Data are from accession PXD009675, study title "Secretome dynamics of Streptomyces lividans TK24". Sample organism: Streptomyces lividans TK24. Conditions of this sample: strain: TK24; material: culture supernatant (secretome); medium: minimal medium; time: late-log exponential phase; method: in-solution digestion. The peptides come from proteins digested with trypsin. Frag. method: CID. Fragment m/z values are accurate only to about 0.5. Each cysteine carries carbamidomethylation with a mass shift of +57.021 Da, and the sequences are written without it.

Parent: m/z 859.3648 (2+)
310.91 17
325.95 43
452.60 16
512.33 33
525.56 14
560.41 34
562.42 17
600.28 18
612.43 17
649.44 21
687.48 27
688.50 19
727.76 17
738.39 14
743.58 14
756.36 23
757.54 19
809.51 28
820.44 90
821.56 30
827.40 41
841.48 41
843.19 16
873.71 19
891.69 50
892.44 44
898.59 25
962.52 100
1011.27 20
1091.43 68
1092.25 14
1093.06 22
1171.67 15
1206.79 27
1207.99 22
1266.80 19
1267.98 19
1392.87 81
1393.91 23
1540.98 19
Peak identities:
325.95  y2
512.33  y4
756.36  y6
827.40  y7
898.59  y8
1011.27  y9
1266.80  y12
820.44  b9
891.69  b10
962.52  b11
1091.43  b12
1206.79  b13
1392.87  b15
738.39  y6-H2O
809.51  y7-H2O
873.71  b10-H2O
821.56  b9 isotope
1092.25  b12 isotope
1207.99  b13 isotope
1267.98  y12 isotope
1393.91  b15 isotope
What it could be:
- AAHGDPSALAAEDSVM(ox)C (very high, 99%)
Mods: oxidation on M16
Chemical formula: C68H108N20O28S2
Calculated monoisotopic mass: 1716.7083 Da
Precursor mass error: +3.9 ppm
Protein: Protease inhibitor (sti1, P61153)
Species: Streptomyces lividans
Order taken from the database: A1-D5, P6-A8, S14-V15, M16-C17